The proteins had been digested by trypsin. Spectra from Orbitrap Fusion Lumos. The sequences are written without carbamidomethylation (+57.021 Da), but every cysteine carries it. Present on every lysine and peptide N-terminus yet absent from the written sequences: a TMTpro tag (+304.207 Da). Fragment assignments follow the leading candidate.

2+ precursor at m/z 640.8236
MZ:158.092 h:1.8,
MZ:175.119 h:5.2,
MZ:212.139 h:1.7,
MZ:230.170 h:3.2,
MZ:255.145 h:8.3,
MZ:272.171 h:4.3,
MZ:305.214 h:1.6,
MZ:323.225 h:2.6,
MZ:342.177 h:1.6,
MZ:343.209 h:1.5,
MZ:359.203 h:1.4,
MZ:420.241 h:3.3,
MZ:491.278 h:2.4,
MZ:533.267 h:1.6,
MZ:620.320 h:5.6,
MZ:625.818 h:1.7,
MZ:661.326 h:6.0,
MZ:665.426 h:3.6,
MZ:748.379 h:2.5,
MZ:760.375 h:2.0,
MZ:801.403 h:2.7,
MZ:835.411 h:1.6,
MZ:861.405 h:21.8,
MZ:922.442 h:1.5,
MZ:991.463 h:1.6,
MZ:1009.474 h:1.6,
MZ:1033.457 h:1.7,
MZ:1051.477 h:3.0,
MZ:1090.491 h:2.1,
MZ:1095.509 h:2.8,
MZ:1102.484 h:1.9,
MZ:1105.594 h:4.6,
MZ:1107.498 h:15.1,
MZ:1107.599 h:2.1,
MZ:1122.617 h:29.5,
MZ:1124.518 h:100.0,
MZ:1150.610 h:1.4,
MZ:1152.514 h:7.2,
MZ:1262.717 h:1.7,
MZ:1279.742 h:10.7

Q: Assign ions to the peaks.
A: y1 +R 175.119; y2 +P 272.171; y3 +S 359.203; y5 +SS 533.267; y6 +Q 661.326; y8 +AE 861.405; b1 +D 420.241; b2 +A 491.278; b3 +E 620.320; b4 +Q 748.379; b5 +S 835.411; b6 +S 922.442; b7 +S 1009.474; y1-NH3 158.092; y2-NH3 255.145; y3-NH3 342.177; b7-H2O 991.463; tag ion 305.214

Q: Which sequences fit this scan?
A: DAEQSSSPR
Confidence in the match: secure, 99%

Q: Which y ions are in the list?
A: y1, y2, y3, y5, y6 and y8.

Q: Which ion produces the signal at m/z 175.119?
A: Identity of m/z 175.119: y1 - the last residue (R), charge 1+.

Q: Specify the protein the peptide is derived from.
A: Nuclear factor 1 C-type (Nfic, P70255), residues 188 to 196.